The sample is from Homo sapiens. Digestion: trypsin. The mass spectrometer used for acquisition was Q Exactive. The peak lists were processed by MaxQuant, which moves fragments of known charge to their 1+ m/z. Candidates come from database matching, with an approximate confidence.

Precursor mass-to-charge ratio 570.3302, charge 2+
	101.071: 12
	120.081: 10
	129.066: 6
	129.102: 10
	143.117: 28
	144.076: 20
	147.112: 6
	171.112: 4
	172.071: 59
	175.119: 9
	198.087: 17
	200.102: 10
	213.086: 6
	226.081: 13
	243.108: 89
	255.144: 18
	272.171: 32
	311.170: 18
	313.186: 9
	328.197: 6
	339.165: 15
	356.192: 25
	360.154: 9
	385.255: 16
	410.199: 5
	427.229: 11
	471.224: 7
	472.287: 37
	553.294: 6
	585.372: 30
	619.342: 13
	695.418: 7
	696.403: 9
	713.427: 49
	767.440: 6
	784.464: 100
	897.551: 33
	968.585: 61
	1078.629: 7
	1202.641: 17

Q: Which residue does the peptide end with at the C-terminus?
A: R, that is, arginine.

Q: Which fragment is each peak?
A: y1 +R (175.119); y2 +P (272.171); y3 +L (385.255); y4 +S (472.287); y5 +I (585.372); y6 +Q (713.427); y7 +A (784.464); y8 +L (897.551); y9 +A (968.585); b1 +(+43.01)-Q (172.071); b2 +A (243.108); b3 +L (356.192); b4 +A (427.229); y2-NH3 (255.144); y6-H2O (695.418); y6-NH3 (696.403); y7-NH3 (767.440); b2-NH3 (226.081); b3-NH3 (339.165); b4-NH3 (410.199); a1 (144.076); a3 (328.197); internal AQ (200.102); internal LAQ (313.186); Q immonium (101.071)

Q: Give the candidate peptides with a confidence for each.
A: (+43.01)-QALAQISLPR
How sure: 85%

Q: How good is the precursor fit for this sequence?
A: Theory gives m/z 570.3302; the error is then 0.0 ppm.